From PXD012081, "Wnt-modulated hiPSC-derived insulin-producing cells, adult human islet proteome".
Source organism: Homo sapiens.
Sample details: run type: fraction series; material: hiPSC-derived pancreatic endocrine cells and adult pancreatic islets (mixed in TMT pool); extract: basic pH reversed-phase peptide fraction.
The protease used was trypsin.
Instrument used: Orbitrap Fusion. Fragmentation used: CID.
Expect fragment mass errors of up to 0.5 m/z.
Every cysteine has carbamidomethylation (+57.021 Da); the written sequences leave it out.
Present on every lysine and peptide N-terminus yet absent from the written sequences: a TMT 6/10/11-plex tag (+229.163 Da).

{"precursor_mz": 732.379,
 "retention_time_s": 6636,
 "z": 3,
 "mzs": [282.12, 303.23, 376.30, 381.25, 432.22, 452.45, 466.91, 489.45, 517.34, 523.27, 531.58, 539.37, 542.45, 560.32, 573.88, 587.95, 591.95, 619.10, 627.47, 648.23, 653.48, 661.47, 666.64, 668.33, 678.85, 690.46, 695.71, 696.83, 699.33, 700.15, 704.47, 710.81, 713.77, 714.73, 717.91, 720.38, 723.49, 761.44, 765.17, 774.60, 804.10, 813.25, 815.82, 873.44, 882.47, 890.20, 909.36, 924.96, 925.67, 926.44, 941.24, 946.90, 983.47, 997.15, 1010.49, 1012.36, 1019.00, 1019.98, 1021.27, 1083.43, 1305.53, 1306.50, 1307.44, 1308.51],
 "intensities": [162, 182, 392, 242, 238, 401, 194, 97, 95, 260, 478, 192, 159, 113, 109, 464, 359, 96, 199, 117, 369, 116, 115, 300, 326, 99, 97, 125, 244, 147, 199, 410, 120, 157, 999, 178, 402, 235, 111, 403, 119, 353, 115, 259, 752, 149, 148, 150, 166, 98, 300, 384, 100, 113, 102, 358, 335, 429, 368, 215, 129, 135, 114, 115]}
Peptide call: DKTEELMELTDEQR
Estimated probability: 99%
Mods: only the fixed ones; Formula: C86[13C]8H157N21[15N]2O34S; Calculated mass: 2194.1193 Da; Explained intensity: 39%; Bond coverage: 9 of 13; Protein match: Ubiquitin carboxyl-terminal hydrolase 47 (USP47, Q96K76); Order not fixed by the main ion series: D1-T3, T10-D11, Q13-R14
Interpreted peaks: 717.91 b8^2; 882.47 b11^2; 531.58 b5^2; 587.95 b6^2; 774.60 b9^2; 946.90 b12^2; 653.48 b7^2; 1021.27 y8; 873.44 b11-H2O^2 or y7-NH3; 381.25 y6^2; 432.22 y3; 761.44 y6; 466.91 b4^2; 303.23 y2; 1305.53 b7; 696.83 y11^2; 648.23 y5